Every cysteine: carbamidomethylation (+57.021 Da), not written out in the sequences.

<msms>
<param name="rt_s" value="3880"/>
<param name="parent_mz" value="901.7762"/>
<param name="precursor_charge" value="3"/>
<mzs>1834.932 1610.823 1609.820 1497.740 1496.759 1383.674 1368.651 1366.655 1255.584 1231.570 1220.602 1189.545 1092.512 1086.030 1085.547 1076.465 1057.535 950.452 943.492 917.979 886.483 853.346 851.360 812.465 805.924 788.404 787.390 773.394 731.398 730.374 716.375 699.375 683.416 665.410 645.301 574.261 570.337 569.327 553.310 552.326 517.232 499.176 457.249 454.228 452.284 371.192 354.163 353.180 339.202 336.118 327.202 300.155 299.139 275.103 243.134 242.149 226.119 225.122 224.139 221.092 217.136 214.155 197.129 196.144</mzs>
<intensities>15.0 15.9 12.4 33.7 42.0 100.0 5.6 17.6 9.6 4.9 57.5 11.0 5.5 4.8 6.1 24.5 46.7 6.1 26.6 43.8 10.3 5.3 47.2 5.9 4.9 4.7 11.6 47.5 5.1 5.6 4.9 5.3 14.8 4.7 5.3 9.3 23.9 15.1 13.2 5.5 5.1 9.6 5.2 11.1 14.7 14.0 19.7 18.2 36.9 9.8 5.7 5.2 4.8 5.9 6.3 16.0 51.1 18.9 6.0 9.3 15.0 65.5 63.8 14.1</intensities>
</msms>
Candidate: QIEYGYDPQLIYYNGIGYSYRK
Reliability: 99%
Other contenders: nothing close
Formula: C127H179N29O37
Calculated monoisotopic mass: 2702.3017 Da
Mass error: +1.9 ppm
Share of listed intensity explained: 73%
Bonds covered: 14 of 21
Species: Drosophila melanogaster
Peak annotations: 214.155 [a2]; 221.092 [YG internal]; 224.139 [b2-H2O]; 225.122 [b2-NH3]; 226.119 [PQ internal]; 242.149 [b2]; 243.134 [IE internal]; 336.118 [GYD internal]; 339.202 [PQL internal]; 353.180 [b3-H2O]; 354.163 [b3-NH3]; 371.192 [b3]; 452.284 [PQLI internal]; 454.228 [DPQL internal]; 517.232 [b4-NH3]; 553.310 [y4]; 574.261 [b5-NH3]; 716.375 [y5]; 773.394 [y6]; 851.360 [b7-H2O]; 886.483 [y7]; 917.979 [y15^2+]; 943.492 [y8]; 1057.535 [y9]; 1076.465 [b9-H2O]; 1085.547 [y18^2+]; 1189.545 [b10-H2O]; 1220.602 [y10]; 1231.570 [y20^2+]; 1366.655 [y11-NH3]; 1383.674 [y11]; 1496.759 [y12]; 1609.820 [y13]; 1610.823 [y13 isotope]; 1834.932 [y15]

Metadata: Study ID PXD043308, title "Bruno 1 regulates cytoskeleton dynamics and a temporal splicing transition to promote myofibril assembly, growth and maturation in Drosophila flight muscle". In terms of species, the sample is from Drosophila melanogaster. The sample: material: flight muscle. Digested with trypsin. The mass spectrometer used was Q Exactive HF, with HCD as the fragmentation method.